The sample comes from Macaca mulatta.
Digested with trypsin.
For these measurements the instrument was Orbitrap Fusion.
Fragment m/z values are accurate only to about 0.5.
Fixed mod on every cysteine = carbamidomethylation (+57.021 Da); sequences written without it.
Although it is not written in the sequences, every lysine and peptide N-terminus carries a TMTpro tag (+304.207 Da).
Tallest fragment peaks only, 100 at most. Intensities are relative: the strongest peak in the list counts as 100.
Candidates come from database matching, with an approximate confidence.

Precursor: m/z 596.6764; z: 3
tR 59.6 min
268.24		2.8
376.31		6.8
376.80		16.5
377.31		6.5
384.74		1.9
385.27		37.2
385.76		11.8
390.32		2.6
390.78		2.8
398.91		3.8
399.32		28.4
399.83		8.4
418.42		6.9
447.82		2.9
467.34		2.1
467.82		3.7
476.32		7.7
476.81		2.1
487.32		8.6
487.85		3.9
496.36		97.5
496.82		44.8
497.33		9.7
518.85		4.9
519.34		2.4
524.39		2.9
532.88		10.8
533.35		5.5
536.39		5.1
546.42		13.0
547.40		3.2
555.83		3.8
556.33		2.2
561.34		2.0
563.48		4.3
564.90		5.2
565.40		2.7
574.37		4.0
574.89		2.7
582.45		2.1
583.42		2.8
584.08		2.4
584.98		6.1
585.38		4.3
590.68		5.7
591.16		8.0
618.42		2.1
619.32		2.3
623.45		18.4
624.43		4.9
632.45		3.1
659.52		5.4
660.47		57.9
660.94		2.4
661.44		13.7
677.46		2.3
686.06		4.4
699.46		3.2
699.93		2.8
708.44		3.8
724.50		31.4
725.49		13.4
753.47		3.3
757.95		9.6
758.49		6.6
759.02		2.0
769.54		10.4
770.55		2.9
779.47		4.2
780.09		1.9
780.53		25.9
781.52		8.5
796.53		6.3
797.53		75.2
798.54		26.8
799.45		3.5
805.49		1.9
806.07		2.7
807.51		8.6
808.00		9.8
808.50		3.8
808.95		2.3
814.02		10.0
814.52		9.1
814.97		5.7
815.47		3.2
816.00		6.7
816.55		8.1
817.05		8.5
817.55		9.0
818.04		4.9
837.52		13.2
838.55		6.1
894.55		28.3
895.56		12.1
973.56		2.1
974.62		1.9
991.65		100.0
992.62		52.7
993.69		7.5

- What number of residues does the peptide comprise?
  The peptide is 13 residues long.

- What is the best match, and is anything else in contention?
  IQNHPGLTSYVVR (confident, 99%)

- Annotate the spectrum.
  * 399.32 = b4++
* 418.42 = b1+
* 476.32 = b6++
* 487.32 = y9-H2O++
* 496.36 = y9++
* 532.88 = b7++
* 536.39 = y4+
* 546.42 = b2+
* 547.40 = b2+ M+1
* 564.90 = y10++
* 583.42 = b8++
* 623.45 = y5+
* 624.43 = y5+ M+1
* 632.45 = a3+
* 660.47 = b3+
* 708.44 = b10++
* 724.50 = y6+
* 725.49 = y6+ M+1
* 757.95 = b11++
* 769.54 = a4+
* 779.47 = b4-H2O+
* 780.53 = b4-NH3+
* 781.52 = b4-NH3+ M+1
* 797.53 = b4+
* 798.54 = b4+ M+1
* 807.51 = b12++
* 837.52 = y7+
* 838.55 = y7+ M+1
* 894.55 = y8+ or b5+
* 991.65 = y9+
* 992.62 = y9+ M+1

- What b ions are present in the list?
  b1, b2, b3, b4, b6, b7, b8, b10, b11 and b12.

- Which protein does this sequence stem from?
  Lipocalin 2 (LCN2, H9H4D4), residues 156 to 168 (other genes whose proteins hold it: 1).